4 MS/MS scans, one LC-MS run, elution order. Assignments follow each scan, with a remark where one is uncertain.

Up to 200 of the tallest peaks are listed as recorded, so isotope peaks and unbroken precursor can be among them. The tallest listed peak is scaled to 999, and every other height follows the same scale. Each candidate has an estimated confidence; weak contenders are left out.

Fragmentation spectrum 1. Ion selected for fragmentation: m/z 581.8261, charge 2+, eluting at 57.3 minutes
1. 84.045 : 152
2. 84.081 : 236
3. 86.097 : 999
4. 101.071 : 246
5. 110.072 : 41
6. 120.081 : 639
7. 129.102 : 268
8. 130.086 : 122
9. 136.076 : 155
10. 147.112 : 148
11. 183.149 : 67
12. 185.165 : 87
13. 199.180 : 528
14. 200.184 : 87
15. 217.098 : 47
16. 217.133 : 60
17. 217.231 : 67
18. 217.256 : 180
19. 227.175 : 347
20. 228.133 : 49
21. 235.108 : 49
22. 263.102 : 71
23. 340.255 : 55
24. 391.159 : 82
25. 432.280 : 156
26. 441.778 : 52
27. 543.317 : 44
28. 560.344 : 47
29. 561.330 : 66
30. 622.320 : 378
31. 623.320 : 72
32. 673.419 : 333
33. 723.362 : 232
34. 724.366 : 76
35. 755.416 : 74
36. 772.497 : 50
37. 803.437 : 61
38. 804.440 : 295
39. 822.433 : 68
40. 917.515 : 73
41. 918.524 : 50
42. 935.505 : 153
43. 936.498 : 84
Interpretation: FDQVLQTALK
Posterior probability: 99%
Lower-ranked matches: -
Modified residues: none
Intensity explained: 52%
Source protein: Acetolactate synthase AlsS (alsS, A0AAX1K318)
Protein positions: 519-528
Observed mass: 1161.638 Da
Fragment annotation: 86.097: Imm-L/I, 120.081: Imm-F, 673.419: y6+, 129.102: y1-H2O+, 101.071: Imm-Q, 84.081: Imm-K-NH3, 432.280: y4+, 84.045: Imm-Q-NH3, 147.112: y1+, 130.086: y1-NH3+, 391.159: b3+, 263.102: b2+, 441.778: y8-H2O++, 772.497: y7+, 235.108: a2+, 228.133: internal QV, 560.344: y5+, 543.317: y5-NH3+

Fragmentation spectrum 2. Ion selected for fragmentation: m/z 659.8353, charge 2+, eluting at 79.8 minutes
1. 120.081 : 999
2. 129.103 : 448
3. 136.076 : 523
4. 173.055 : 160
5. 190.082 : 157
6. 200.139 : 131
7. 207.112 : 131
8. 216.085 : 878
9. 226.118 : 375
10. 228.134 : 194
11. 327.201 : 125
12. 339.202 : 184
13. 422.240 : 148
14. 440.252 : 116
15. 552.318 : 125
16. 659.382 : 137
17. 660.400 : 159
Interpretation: QVVPQLTESFNG
Posterior probability: 90%
Lower-ranked matches: -
Modified residues: none
Intensity explained: 51%
Source protein: Probable manganese-dependent inorganic pyrophosphatase (ppaC, O68579)
Protein positions: 299-310
Observed mass: 1317.656 Da
Fragment annotation: 120.081: Imm-F, 226.118: internal PQ, 228.134: b2+, 339.202: internal PQL, 173.055: y2-NH3+, 190.082: y2+, 200.139: a2+, 327.201: b3+, 552.318: b5+, 440.252: internal PQLT

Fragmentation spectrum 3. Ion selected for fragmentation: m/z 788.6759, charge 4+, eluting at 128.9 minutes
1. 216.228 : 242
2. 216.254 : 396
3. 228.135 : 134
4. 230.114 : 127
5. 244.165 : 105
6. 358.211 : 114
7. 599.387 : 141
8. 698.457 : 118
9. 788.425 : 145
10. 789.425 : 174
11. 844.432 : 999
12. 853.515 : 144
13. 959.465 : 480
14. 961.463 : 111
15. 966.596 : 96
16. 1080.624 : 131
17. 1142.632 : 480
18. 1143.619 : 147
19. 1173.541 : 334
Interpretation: LGITQIVVTHDMQFAQNISDEIVKINPK
Posterior probability: 60%
Lower-ranked matches: -
Observed mass: 3150.674 Da
Fragment annotation: 1142.632: y10+, 599.387: y5+, 698.457: y6+, 358.211: y3+, 244.165: y2+
Apparently also in the isolation window: LNLKLDGVINIDVDPAC(+57.02)LVER/3 at m/z 789.43, with 228.135: b2+, 844.432: y7+, 853.515: b8+, 959.465: y8+, 966.596: b9+

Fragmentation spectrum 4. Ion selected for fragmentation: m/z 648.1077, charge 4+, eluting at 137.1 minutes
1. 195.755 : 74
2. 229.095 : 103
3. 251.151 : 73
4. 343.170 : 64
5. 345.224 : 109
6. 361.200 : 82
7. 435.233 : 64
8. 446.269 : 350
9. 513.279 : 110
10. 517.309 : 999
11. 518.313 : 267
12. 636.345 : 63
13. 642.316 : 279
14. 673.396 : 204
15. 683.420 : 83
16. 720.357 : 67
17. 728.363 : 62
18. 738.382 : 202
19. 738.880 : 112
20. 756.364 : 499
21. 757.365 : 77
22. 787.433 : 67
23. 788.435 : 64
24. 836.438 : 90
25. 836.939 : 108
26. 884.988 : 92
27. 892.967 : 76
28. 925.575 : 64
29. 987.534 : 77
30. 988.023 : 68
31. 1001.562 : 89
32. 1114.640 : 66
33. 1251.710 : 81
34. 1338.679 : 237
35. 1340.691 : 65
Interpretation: RGELGENLENLIHITINGVATGLR
Posterior probability: 99%
Lower-ranked matches: -
Modified residues: none
Intensity explained: 85%
Source protein: Phosphoenolpyruvate carboxylase (ppc, Q8DV10)
Protein positions: 881-904
Observed mass: 2588.402 Da
Fragment annotation: 517.309: y5+, 756.364: b7+, 446.269: y4+, 642.316: b6+, 518.313: y5+ iso1, 1338.679: b12+, 673.396: y7+, 738.382: b13++, 738.880: b13++ iso1, 513.279: b5+, 345.224: y3+, 836.939: b15-NH3++, 836.438: b15-H2O++, 1001.562: y10+, 1251.710: y12+, 987.534: b18++, 757.365: b7+ iso1, 892.967: b16-H2O++, 251.151: internal IH, 787.433: y8+, 1114.640: y11+, 343.170: b3+, 788.435: y8+ iso1, 435.233: b8++, 728.363: a7+

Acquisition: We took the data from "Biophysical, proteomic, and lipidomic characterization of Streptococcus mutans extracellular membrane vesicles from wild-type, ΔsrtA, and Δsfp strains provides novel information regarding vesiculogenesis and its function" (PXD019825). Sample origin: Streptococcus mutans serotype C. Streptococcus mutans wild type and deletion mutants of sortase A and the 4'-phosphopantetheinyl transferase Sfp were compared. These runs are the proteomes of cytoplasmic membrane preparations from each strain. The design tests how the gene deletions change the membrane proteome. Experimental condition: material: cytoplasmic membrane; medium: Terleckyj defined medium; genotype: sfp deletion. Enzyme used for proteolysis: trypsin. Run on Q Exactive HF.